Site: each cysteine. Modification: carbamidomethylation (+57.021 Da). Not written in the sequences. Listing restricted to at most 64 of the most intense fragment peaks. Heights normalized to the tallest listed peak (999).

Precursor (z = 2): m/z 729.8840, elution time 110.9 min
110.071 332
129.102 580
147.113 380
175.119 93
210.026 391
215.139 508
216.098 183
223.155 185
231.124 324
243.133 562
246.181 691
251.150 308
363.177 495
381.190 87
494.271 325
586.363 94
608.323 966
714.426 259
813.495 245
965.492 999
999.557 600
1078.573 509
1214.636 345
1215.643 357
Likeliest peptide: DKHIASADFLDVK, highly likely
Modifications: none
Chemical formula: C65H103N17O21
Monoisotopic mass: 1457.7514 Da
Precursor error: +1.4 ppm
Intensity explained: 63%
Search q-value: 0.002
Source protein: UPF0312 protein PP_4981 (PP_4981, Q88D47)
Location: 89-101
Organism: Pseudomonas putida
Precursor neutral mass: 1457.753 Da
Residues whose order the peaks leave open: D1-K2, A5-D11
Ion assignments: 110.071 immonium H; 129.102 y1-H2O; 147.113 y1; 223.155 internal HI-CO; 246.181 y2; 251.150 internal HI; 363.177 b3-H2O; 381.190 b3; 494.271 b4; 608.323 y11++; 965.492 y9; 1078.573 y10; 1215.643 y11

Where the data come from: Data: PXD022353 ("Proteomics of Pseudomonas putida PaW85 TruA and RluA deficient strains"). Material from Pseudomonas putida KT2440 was analysed. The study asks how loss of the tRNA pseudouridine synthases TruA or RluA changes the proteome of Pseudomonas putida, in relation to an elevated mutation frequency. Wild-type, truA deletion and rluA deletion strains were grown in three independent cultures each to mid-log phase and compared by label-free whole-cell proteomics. Experimental condition: strain: PaW85 (KT2440 isogenic); material: whole cells; genotype: rluA deletion; medium: M9 glucose + casamino acids; time: mid-log phase. The enzyme used for digestion was trypsin. Measurements were performed with LTQ Orbitrap XL as the instrument.